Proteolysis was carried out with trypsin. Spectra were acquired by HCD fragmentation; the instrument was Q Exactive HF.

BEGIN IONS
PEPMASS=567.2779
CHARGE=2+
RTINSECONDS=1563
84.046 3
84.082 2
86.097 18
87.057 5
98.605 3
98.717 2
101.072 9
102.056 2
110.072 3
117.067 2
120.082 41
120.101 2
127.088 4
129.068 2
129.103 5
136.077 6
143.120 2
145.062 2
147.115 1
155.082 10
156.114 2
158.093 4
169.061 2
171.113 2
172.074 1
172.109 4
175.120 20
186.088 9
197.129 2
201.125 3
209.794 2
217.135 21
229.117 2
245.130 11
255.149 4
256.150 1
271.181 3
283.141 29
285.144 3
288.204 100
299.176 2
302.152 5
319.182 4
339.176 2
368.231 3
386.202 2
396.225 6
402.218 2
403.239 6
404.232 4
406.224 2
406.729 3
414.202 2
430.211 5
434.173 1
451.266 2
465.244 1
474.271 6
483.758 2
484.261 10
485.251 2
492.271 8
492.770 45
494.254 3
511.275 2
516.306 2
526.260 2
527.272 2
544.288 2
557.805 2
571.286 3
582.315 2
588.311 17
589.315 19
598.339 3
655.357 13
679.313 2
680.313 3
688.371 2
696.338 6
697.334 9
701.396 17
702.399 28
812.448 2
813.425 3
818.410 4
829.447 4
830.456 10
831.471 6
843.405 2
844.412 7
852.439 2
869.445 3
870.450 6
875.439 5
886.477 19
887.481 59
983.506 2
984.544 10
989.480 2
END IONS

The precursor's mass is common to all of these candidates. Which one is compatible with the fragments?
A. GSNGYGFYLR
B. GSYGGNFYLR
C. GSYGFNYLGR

A: GSNGYGFYLR. The number of matched b and y ions is 9 for A, 6 for B and 3 for C.

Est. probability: 99%
Peaks accounted for:
mz,ion
288.204,y2
120.082,imm(F)
175.120,y1
86.097,imm(L/I)
655.357,y5
136.077,imm(Y)
87.057,imm(N)
875.439,y7
158.093,y1-NH3
818.410,y6
271.181,y2-NH3
598.339,y4
145.062,b2
451.266,y3
117.067,a2
989.480,y8
Another precursor seems to contribute: FPGQLNADLR (2+), giving b2 245.130, b3 302.152, b4 430.211, y4 474.271, y5 588.311, y6 701.396, b8 843.405, y8 886.477